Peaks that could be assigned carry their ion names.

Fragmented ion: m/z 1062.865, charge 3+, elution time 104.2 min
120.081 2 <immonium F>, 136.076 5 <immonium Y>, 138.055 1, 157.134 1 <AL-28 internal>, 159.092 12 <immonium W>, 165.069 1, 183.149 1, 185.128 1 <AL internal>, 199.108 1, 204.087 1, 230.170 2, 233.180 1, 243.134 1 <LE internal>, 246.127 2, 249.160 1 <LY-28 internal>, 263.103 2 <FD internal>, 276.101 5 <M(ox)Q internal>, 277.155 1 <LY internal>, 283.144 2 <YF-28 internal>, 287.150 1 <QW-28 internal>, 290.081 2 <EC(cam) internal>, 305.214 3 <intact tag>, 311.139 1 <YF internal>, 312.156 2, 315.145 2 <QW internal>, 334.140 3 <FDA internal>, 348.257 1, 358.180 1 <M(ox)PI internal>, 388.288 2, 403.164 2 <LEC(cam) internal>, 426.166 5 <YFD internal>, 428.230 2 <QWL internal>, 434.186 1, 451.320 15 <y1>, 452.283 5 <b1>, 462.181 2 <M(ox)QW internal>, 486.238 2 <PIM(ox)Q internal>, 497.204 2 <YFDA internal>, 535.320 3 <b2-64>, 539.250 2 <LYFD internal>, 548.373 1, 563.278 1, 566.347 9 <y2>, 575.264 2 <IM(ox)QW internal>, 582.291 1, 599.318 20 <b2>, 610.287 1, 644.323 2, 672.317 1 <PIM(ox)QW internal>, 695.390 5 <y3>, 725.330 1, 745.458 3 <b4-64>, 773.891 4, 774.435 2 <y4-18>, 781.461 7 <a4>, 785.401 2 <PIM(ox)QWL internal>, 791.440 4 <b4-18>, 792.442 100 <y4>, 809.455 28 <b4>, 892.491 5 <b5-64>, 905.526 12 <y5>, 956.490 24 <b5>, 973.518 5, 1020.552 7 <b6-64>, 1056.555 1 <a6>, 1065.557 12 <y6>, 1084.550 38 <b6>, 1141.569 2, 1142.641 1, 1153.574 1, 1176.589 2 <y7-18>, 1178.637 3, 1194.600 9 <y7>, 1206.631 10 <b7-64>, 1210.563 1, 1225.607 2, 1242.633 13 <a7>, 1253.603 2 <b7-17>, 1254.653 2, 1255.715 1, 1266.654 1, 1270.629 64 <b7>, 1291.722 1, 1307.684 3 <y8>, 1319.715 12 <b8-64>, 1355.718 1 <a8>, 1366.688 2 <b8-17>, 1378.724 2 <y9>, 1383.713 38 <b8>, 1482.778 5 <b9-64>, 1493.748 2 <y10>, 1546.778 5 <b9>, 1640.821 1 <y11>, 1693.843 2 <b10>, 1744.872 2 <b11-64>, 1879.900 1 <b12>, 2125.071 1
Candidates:
1) (tmtpro)-FM(ox)PIM(ox)QWLYFDALEC(cam)LPEDK(tmtpro) - high, 99%
Modified residues: a TMTpro tag on the N-terminus, oxidation on M2, oxidation on M5, carbamidomethylation on C15 and a TMTpro tag on K20 | Molecular formula: C135[13C]14H222N26[15N]4O40S3 | Theoretical neutral mass: 3185.5773 Da | Explained intensity: 91% | Bonds covered: 18 of 19 | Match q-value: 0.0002 | Taxon: Rattus norvegicus | Order not fixed by the main ion series: P3-I4

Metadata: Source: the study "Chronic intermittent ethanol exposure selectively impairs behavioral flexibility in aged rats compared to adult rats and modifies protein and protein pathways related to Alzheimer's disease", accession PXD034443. In terms of species, the sample is from Rattus norvegicus. Recorded for this sample: material: hippocampus; time: aged (70 weeks old at start); tmt mix: ethanol gavage and water gavage rats; fraction: 9. Proteolysis: trypsin. MS used: Q Exactive HF.